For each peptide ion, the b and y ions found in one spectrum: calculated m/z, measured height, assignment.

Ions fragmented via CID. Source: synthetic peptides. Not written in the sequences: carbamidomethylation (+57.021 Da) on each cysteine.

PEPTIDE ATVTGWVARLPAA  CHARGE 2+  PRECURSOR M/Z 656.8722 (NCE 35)
    258.145 35 y3
    371.229 20 y4
    373.208 3 b4
    430.230 3 b5
    442.261 1 y8 2+
    470.772 2 y9 2+
    471.761 5 b9 2+
    521.296 4 y10 2+
    527.330 30 y5
    528.303 16 b10 2+
    570.830 8 y11 2+
    576.830 12 b11 2+
    598.367 48 y6
    612.348 25 b12 2+
    616.309 8 b6
    621.354 4 y12 2+
    697.436 37 y7
    715.377 7 b7
    786.414 7 b8
    883.515 13 y8
    940.536 12 y9
    942.516 42 b9
    1041.584 6 y10
    1055.600 100 b10

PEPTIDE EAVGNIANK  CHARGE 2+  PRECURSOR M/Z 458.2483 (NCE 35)
    147.113 12 y1
    201.087 14 b2
    261.156 69 y2
    300.155 9 b3
    308.674 2 y6 2+
    332.193 100 y3
    357.177 5 b4
    358.208 72 y7 2+
    393.727 3 y8 2+
    445.277 53 y4
    471.220 3 b5
    559.320 20 y5
    584.304 8 b6
    616.341 94 y6
    655.341 8 b7
    715.410 27 y7
    769.384 6 b8
    786.447 5 y8

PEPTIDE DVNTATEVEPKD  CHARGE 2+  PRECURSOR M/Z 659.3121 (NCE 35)
    215.103 4 b2
    262.140 5 y2
    329.146 6 b3
    359.193 87 y3
    430.193 8 b4
    488.235 64 y4
    501.230 20 b5
    552.264 36 y10 2+
    587.304 18 y5
    592.793 5 b11 2+
    601.799 5 y11 2+
    602.278 12 b6
    716.346 18 y6
    731.321 11 b7
    817.394 62 y7
    830.389 49 b8
    888.431 24 y8
    959.432 100 b9
    989.479 9 y9
    1056.484 3 b10
    1103.521 23 y10

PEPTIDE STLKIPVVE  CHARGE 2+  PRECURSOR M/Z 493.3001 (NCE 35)
    148.060 22 y1
    189.087 9 b2
    247.129 33 y2
    302.171 2 b3
    346.197 1 y3
    370.239 2 b7 2+
    399.260 3 y7 2+
    419.773 43 b8 2+
    430.266 7 b4
    443.250 26 y4
    449.784 2 y8 2+
    543.350 28 b5
    556.334 9 y5
    640.403 2 b6
    684.429 9 y6
    739.471 69 b7
    797.513 29 y7
    838.540 100 b8